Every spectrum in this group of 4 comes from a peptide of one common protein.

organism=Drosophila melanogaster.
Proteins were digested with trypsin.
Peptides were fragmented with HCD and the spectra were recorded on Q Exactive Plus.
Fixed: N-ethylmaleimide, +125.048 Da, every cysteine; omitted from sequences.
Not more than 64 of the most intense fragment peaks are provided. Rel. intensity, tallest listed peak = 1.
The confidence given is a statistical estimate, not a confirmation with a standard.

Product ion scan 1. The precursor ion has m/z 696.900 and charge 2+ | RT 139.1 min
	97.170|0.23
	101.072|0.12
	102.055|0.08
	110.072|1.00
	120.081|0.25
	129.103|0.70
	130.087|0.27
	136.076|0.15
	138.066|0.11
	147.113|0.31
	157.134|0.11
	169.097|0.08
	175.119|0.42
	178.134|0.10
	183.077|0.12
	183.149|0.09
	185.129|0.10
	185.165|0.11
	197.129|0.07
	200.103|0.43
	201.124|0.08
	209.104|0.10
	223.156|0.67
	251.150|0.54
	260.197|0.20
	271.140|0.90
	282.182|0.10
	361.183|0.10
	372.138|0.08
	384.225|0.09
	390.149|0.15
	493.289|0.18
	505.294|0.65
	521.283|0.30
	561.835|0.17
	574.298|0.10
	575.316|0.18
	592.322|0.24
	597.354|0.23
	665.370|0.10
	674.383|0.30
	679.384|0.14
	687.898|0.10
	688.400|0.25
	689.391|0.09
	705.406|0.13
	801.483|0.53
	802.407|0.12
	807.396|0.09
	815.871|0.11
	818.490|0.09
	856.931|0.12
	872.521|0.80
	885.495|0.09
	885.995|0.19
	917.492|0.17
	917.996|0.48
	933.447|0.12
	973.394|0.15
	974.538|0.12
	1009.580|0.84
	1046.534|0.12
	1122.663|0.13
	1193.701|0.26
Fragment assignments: 175.119 = y1; 361.183 = y3; 575.316 = y5; 688.400 = y6; 801.483 = y7; 872.521 = y8; 1009.580 = y9; 505.294 = y9^2+; 1122.663 = y10; 561.835 = y10^2+; 1193.701 = y11; 597.354 = y11^2+; 200.103 = b2; 271.140 = b3; 384.225 = b4; 521.283 = b5; 592.322 = b6; 705.406 = b7; 818.490 = b8; 183.077 = b2-NH3; 493.289 = a5; 687.898 = prec-H2O^2+; 157.134 = int(AL-CO); 185.129 = int(AL); 209.104 = int(HA); 223.156 = int(LH-CO); 251.150 = int(LH); 101.072 = Imm-Q; 102.055 = Imm-E; 110.072 = Imm-H
Proposed peptide: AQALHALLTLGER
Conf.: 99%

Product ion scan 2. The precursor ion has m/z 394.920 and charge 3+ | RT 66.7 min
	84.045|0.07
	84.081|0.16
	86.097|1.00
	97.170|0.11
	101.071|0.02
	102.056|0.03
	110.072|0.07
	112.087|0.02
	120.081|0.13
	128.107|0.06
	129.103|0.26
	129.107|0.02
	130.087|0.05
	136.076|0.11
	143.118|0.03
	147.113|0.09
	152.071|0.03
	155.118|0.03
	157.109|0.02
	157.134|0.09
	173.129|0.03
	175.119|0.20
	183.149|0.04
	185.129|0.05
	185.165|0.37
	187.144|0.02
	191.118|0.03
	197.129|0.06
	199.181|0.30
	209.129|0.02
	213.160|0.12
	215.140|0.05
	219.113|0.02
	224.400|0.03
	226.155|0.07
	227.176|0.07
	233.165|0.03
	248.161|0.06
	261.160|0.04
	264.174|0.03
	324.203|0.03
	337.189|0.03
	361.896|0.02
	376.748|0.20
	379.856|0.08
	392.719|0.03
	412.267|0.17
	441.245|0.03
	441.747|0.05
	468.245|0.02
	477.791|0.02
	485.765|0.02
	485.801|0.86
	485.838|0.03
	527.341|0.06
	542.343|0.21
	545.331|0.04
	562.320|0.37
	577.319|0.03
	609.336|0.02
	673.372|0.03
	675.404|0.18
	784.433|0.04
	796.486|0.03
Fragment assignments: 175.119 = y1; 527.341 = y4; 264.174 = y4^2+; 376.748 = y6^2+; 412.267 = y7^2+; 485.801 = y8^2+; 324.203 = y8^3+; 542.343 = y9^2+; 361.896 = y9^3+; 213.160 = b2; 157.109 = y1-H2O; 185.165 = a2; 191.118 = int(FA-CO); 197.129 = int(PV); 219.113 = int(FA); 226.155 = int(PK); 233.165 = int(LF-CO); 261.160 = int(LF); 84.081 = Imm-K-NH3; 86.097 = Imm-L/I; 112.087 = Imm-R-NH3; 120.081 = Imm-F
Proposed peptide: VLFAPKPVRR
Conf.: 99%

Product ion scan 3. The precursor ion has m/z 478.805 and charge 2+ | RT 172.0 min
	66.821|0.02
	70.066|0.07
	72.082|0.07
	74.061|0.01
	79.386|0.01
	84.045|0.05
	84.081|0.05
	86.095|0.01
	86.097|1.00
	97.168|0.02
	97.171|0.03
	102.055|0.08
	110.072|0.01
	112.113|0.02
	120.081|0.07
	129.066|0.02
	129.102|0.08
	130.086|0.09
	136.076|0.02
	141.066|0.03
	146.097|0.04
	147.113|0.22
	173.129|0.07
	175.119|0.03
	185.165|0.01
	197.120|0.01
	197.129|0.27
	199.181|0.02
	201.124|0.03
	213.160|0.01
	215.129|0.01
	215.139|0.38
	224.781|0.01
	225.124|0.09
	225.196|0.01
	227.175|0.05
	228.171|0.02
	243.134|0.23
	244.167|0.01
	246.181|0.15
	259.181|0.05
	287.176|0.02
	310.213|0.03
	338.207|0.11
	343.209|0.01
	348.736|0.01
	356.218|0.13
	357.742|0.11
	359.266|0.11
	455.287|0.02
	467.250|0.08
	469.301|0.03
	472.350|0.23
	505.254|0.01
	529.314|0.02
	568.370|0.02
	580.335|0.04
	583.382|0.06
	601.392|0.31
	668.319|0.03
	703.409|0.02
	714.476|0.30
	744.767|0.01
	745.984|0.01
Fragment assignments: 147.113 = y1; 246.181 = y2; 359.266 = y3; 472.350 = y4; 601.392 = y5; 714.476 = y6; 357.742 = y6^2+; 243.134 = b2; 356.218 = b3; 129.102 = y1-H2O; 130.086 = y1-NH3; 228.171 = y2-H2O; 583.382 = y5-H2O; 348.736 = y6-H2O^2+; 225.124 = b2-H2O; 338.207 = b3-H2O; 467.250 = b4-H2O; 580.335 = b5-H2O; 102.055 = a1; 215.139 = a2; 185.165 = int(LV-CO); 199.181 = int(LL-CO); 213.160 = int(LV); 227.175 = int(LL); 455.287 = int(ELLV); 469.301 = int(LLEL); 72.082 = Imm-V; 84.045 = Imm-E-H2O; 84.081 = Imm-K-NH3; 86.097 = Imm-L/I
Proposed peptide: ELLELLVK
Conf.: 99%

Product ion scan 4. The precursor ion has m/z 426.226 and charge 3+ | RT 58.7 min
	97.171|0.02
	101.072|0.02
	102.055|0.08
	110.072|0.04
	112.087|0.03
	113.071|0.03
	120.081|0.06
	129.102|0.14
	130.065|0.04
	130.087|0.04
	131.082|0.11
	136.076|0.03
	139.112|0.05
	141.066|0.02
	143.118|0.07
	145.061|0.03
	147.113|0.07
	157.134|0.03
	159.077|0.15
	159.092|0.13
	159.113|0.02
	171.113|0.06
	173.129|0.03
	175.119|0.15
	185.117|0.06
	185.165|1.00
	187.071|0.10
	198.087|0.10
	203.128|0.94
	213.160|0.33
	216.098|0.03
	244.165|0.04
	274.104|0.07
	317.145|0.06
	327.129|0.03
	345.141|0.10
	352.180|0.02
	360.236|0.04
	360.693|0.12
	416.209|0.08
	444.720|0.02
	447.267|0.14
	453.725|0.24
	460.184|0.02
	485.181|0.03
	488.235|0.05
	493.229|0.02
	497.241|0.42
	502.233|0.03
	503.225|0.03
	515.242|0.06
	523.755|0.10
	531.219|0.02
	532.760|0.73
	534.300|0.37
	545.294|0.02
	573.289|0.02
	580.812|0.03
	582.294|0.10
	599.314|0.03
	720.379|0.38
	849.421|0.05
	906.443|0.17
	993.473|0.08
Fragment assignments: 175.119 = y1; 360.236 = y3; 447.267 = y4; 534.300 = y5; 720.379 = y6; 360.693 = y6^2+; 849.421 = y7; 906.443 = y8; 453.725 = y8^2+; 993.473 = y9; 497.241 = y9^2+; 532.760 = y10^2+; 582.294 = y11^2+; 213.160 = b2; 352.180 = y6-NH3^2+; 416.209 = y7-H2O^2+; 444.720 = y8-H2O^2+; 488.235 = y9-H2O^2+; 523.755 = y10-H2O^2+; 573.289 = y11-H2O^2+; 185.165 = a2; 131.082 = int(AS-CO); 141.066 = int(AS-H2O); 143.118 = int(VA-CO); 145.061 = int(SG); 159.077 = int(AS); 171.113 = int(VA); 187.071 = int(GE); 198.087 = int(ASG-H2O); 216.098 = int(ASG); 274.104 = int(SGE); 345.141 = int(ASGE); 460.184 = int(SGEW); 102.055 = Imm-E; 112.087 = Imm-R-NH3; 159.092 = Imm-W
Proposed peptide: LVASGEWSSGKR
Conf.: 99%

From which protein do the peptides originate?
Integrator complex subunit 4 (IntS4, Q9W3E1).

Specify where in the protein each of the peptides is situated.
ELLELLVK (106-113), AQALHALLTLGER (270-282), LVASGEWSSGKR (399-410), VLFAPKPVRR (1011-1020).

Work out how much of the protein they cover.
Of 1022 residues, they cover 43 (4%).